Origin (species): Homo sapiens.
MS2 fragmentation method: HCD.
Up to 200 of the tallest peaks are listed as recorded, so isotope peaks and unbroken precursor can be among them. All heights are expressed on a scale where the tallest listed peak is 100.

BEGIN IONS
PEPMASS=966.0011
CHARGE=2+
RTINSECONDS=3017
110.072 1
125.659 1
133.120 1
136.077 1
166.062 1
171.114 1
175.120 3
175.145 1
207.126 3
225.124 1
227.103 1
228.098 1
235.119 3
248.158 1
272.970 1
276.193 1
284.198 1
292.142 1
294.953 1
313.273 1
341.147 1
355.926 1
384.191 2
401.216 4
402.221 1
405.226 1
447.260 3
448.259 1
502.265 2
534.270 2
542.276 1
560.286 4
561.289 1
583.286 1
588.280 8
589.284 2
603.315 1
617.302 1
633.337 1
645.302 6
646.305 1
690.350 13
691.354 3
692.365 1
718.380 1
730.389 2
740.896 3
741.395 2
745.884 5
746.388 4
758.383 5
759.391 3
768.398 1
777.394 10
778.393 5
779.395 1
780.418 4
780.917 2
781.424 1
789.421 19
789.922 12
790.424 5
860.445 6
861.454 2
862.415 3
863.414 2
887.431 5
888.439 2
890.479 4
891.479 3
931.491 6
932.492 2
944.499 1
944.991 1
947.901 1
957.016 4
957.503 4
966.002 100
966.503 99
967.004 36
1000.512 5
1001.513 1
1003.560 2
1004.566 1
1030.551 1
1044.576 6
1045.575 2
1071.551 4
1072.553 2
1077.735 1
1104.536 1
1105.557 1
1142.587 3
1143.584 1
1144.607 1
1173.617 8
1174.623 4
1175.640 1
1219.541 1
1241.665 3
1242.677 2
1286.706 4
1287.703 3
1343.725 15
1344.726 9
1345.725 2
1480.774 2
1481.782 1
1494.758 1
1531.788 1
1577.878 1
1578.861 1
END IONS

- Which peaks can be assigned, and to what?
  175.120 = y1 +R; 401.216 = y3 +PE; 502.265 = y4 +T; 603.315 = y5 +T; 690.350 = y6 +S; 789.421 = y7 +V; 860.445 = y8 +A; 931.491 = y9 +A; 1044.576 = y10 +L; 1173.617 = y11 +E; 1286.706 = y12 +L; 1343.725 = y13 +G; 1480.774 = y14 +H; 740.896 = y14++; 225.124 = b2 +(pyro)-QL; 588.280 = b5 +EPH; 645.302 = b6 +G; 758.383 = b7 +L; 887.431 = b8 +E; 1000.512 = b9 +L; 1071.551 = b10 +A; 1142.587 = b11 +A; 1241.665 = b12 +V; 384.191 = y3-NH3; 780.418 = y15-H2O++; 560.286 = a5; 730.389 = a7; 966.002 = parent++; 171.114 = int GL; 207.126 = int PH-CO; 227.103 = int EP; 235.119 = int PH; 292.142 = int PHG; 405.226 = int PHGL; 534.270 = int PHGLE; 110.072 = imm(H); 402.221 = y3 isotope; 561.289 = a5 isotope; 589.284 = b5 isotope; 646.305 = b6 isotope; 691.354 = y6 isotope; 741.395 = y14++ isotope; 759.391 = b7 isotope; 780.917 = y15-H2O++ isotope; 781.424 = y15-H2O++ 2nd isotope; 790.424 = y7 isotope; 861.454 = y8 isotope; 888.439 = b8 isotope; 932.492 = y9 isotope; 966.503 = parent++ isotope; 967.004 = parent++ 2nd isotope; 1001.513 = b9 isotope; 1045.575 = y10 isotope; 1072.553 = b10 isotope; 1143.584 = b11 isotope; 1174.623 = y11 isotope; 1242.677 = b12 isotope; 1287.703 = y12 isotope; 1344.726 = y13 isotope; 1345.725 = y13 2nd isotope; 1481.782 = y14 isotope

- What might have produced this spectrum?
  (pyro)-QLEPHGLELAAVSTTPER [almost certain, 99%]

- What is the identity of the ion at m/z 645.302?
  The signal at m/z 645.302 is annotated b6: the first 6 residues (QLEPHG), charge 1+.

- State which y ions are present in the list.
  y1, y3, y4, y5, y6, y7, y8, y9, y10, y11, y12, y13 and y14.